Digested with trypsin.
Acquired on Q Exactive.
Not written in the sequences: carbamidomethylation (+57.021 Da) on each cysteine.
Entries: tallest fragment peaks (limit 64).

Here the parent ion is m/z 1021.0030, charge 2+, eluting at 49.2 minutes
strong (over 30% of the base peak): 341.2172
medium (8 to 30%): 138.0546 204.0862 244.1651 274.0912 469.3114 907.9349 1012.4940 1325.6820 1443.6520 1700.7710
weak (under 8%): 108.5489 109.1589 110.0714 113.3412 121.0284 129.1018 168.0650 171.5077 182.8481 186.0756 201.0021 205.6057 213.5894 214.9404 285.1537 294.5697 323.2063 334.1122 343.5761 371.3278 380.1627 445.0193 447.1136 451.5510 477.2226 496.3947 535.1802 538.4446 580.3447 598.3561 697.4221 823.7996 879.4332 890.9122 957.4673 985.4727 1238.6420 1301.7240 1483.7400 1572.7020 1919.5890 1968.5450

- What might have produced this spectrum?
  {"AGVGSGESASGEAFHVEKPPK": "99%"}

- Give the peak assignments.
  110.07: imm(H)
129.10: y1-H2O
244.17: y2
285.15: b4
323.21: y3-H2O
341.22: y3
469.31: y4
580.34: y5-H2O
598.36: y5
697.42: y6
890.91: b19-NH3(2+)
985.47: y20(2+)
1012.49: precursor-NH3(2+)
1238.64: y11
1325.68: y12
1443.65: b16
1483.74: y14
1572.70: b17
1700.77: b18

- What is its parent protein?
  Alpha-2-HS-glycoprotein (AHSG, A0A5F5Q0V8), residues 317 to 337.

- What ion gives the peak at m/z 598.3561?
  The ion at m/z 598.3561 is y5, corresponding to the last 5 residues (EKPPK), charge 1+.